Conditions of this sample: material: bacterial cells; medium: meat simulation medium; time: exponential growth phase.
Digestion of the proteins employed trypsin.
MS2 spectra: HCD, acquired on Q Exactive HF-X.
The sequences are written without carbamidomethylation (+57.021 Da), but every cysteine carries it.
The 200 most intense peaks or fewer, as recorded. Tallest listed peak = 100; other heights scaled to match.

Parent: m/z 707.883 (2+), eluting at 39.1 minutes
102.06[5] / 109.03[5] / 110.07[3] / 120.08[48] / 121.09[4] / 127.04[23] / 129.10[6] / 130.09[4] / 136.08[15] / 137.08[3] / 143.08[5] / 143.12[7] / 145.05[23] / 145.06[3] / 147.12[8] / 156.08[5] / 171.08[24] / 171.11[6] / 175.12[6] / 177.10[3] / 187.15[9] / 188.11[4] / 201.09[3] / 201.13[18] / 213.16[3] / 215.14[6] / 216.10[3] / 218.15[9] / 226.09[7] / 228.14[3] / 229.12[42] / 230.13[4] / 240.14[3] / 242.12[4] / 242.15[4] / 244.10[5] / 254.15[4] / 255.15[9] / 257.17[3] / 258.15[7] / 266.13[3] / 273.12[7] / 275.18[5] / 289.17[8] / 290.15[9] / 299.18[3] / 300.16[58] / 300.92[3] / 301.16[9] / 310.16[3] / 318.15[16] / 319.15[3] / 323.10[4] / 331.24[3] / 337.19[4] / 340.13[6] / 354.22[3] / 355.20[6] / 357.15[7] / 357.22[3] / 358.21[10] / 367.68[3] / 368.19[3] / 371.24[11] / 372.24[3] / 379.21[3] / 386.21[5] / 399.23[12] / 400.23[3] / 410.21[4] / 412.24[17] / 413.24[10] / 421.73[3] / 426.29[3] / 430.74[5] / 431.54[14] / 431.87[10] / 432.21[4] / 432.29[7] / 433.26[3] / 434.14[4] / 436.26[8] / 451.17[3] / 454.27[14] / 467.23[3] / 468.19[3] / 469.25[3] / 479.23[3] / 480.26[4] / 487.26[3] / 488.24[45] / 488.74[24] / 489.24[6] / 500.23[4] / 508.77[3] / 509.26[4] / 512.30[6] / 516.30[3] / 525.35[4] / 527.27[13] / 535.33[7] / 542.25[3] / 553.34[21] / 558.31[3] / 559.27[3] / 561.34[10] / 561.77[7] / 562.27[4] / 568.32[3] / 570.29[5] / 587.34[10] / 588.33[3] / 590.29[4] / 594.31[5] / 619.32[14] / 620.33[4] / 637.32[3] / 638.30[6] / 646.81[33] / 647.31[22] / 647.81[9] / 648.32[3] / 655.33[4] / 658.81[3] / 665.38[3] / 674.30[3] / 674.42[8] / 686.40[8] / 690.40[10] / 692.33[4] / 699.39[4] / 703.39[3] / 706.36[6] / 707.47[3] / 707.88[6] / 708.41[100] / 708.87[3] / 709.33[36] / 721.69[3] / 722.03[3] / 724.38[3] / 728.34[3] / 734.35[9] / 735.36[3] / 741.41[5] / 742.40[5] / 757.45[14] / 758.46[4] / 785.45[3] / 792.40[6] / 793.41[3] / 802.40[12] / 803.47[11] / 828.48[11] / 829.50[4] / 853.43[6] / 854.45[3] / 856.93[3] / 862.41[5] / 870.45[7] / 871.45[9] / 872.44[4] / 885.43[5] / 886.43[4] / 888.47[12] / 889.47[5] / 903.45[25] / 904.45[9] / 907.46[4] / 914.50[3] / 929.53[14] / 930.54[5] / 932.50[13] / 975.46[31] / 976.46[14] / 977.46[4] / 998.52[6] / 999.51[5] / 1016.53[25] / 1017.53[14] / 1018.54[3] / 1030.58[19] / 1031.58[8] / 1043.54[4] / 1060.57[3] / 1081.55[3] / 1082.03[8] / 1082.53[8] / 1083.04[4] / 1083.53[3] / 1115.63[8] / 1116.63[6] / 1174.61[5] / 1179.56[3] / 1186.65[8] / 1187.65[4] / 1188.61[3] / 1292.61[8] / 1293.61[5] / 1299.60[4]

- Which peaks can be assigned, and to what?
  147.12  y1
275.18  y2
412.24  y3
527.27  y4
655.33  y5
802.40  y6
903.45  y7
1016.53  y8
508.77  y8 2+
558.31  y9 2+
1186.65  y10
229.12  b2
300.16  b3
399.23  b4
129.10  y1-H2O
130.09  y1-NH3
257.17  y2-H2O
258.15  y2-NH3
509.26  y4-H2O
638.30  y5-NH3
885.43  y7-H2O
998.52  y8-H2O
201.13  a2
371.24  a4
707.88  parent 2+
413.24  internal-EAVL
102.06  E immonium
110.07  H immonium
120.08  F immonium
121.09  F immonium isotope
230.13  b2 isotope
301.16  b3 isotope
372.24  a4 isotope
400.23  b4 isotope
904.45  y7 isotope
999.51  y8-H2O isotope
1017.53  y8 isotope
1018.54  y8 2nd isotope
1187.65  y10 isotope

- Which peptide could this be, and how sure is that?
  VEAVLTFQN(deam)HQK
Estimated confidence: 0.99
Next best: none

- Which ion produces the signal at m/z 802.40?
  You are looking at y6 at m/z 802.40, which corresponds to the last 6 residues (FQNHQK), charge 1+.

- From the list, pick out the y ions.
  y1, y2, y3, y4, y5, y6, y7, y8, y9 and y10.

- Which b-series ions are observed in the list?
  b2, b3 and b4.